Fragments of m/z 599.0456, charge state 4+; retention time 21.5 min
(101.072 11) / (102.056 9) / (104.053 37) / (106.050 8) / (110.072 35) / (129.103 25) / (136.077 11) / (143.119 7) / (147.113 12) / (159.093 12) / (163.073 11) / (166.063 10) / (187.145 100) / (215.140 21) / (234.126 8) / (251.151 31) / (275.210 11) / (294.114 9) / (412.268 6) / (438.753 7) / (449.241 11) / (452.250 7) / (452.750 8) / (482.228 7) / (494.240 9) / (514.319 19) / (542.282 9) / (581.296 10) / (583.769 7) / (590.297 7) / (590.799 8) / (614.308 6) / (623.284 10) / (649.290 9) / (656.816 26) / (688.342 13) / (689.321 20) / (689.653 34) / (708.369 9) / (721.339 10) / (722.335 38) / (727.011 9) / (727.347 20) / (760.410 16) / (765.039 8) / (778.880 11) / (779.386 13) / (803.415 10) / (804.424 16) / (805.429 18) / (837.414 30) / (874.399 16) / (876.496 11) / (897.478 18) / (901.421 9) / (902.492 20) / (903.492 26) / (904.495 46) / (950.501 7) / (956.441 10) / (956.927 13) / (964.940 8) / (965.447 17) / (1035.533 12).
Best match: TLLHQDELMDNWHNAYHKK
Confidence in the match: 0.99
Not ruled out: none in contention
Chemical formula: C106H157N31O31S
Precursor mass error: +6.3 ppm
Intensity explained: 64%
Precursor neutral mass: 2392.153 Da
Order not fixed by the main ion series: T1-L2, Q5-D6, D10-N11, A15-Y16
Identified fragments:
(101.072 11) imm. Q / (102.056 9) imm. E / (104.053 37) imm. M / (106.050 8) ? / (110.072 35) imm. H / (129.103 25) y1-H2O / (136.077 11) imm. Y / (143.119 7) ? / (147.113 12) y1 / (159.093 12) imm. W / (163.073 11) ? / (166.063 10) ? / (187.145 100) a2 / (215.140 21) b2 / (234.126 8) ? / (251.151 31) int(LH) / (275.210 11) y2 / (294.114 9) ? / (412.268 6) y3 / (438.753 7) ? / (449.241 11) y7²⁺ / (452.250 7) ? / (452.750 8) ? / (482.228 7) ? / (494.240 9) int(LHQD) / (514.319 19) ? / (542.282 9) y8²⁺ / (581.296 10) ? / (583.769 7) ? / (590.297 7) ? / (590.799 8) ? / (614.308 6) ? / (623.284 10) ? / (649.290 9) ? / (656.816 26) y10²⁺ / (688.342 13) ? / (689.321 20) y16³⁺ / (689.653 34) y16³⁺+i / (708.369 9) b6 / (721.339 10) ? / (722.335 38) y11²⁺ / (727.011 9) y17³⁺ / (727.347 20) y17³⁺+i / (760.410 16) y6 / (765.039 8) ? / (778.880 11) y12²⁺ / (779.386 13) y12²⁺+i / (803.415 10) ? / (804.424 16) ? / (805.429 18) ? / (837.414 30) b7 / (874.399 16) b14²⁺ / (876.496 11) ? / (897.478 18) y7 / (901.421 9) ? / (902.492 20) ? / (903.492 26) ? / (904.495 46) ? / (950.501 7) b8 / (956.441 10) y15-NH3²⁺ / (956.927 13) ? / (964.940 8) y15²⁺ / (965.447 17) y15²⁺+i / (1035.533 12) ?.

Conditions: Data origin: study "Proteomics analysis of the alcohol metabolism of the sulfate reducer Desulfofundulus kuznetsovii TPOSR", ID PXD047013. The specimen is from Desulfofundulus sp. TPOSR. Sample conditions: strain: TPOSR (DSM 110707); genome: GCF_011393055.1; material: cells; treatment: methanol (20 mM) as electron donor; time: mid-exponential phase. Proteins were proteolysed with trypsin. Instrument: Orbitrap Exploris 480; fragmentation: HCD.